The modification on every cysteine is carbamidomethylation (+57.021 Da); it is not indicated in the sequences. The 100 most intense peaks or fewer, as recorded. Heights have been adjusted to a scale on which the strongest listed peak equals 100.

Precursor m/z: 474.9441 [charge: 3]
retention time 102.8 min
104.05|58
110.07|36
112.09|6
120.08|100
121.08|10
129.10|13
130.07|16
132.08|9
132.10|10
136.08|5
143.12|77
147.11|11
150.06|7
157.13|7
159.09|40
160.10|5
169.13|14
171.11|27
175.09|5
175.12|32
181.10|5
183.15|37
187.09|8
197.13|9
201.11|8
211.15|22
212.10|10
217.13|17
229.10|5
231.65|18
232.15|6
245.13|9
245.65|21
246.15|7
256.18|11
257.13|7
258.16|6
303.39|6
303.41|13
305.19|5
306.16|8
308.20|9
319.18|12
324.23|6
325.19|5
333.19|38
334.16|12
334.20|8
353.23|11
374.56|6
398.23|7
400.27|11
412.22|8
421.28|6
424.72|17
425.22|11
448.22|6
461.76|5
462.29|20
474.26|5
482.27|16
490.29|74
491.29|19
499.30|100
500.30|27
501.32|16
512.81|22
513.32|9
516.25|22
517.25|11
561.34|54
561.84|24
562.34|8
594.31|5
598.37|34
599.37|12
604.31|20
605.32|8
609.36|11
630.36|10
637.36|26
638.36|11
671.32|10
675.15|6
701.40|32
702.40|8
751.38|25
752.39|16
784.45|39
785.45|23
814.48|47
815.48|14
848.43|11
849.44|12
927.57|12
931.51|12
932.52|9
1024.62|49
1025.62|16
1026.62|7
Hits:
- GIMPPILAETPKR - near certain, 99%
PTMs: none
Calculated monoisotopic mass: 1421.8065 Da
Share of listed intensity explained: 31%
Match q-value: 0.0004
Order not fixed by the main ion series: G1-I2, P11-K12
Fragment assignments:
175.12,y1
400.27,y3
501.32,y4
630.36,y5
701.40,y6
814.48,y7
927.57,y8
1024.62,y9
512.81,y9(2+)
561.34,y10(2+)
374.56,y10(3+)
171.11,b2
143.12,a2
308.20,internal-PPI
324.23,internal-PIL
421.28,internal-PPIL
104.05,M immonium
112.09,R-NH3 immonium
513.32,y9(2+)+i
561.84,y10(2+)+i
562.34,y10(2+)+2i
702.40,y6+i
815.48,y7+i
1025.62,y9+i
1026.62,y9+2i

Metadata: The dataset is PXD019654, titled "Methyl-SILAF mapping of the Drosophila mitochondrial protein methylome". The sample was obtained from Drosophila melanogaster. The protease here was trypsin. Fragmentation | HCD.